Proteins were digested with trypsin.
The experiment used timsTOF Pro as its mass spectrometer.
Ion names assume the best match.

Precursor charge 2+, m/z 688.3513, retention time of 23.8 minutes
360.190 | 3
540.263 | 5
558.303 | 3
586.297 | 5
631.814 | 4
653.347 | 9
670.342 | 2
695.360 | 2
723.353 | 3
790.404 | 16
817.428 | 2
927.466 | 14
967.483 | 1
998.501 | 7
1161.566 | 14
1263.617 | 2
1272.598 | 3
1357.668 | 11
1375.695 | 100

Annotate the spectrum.
b3-H2O 360.190, y4 540.263, a5 558.303, b5 586.297, y10 2+ 631.814, y5 653.347, a6 695.360, b6 723.353, y6 790.404, y7 927.466, b8 967.483, y8 998.501, y9 1161.566, parent 1375.695

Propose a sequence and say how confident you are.
1) LTYAHHIMFSR (0.99)

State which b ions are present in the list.
b5, b6 and b8.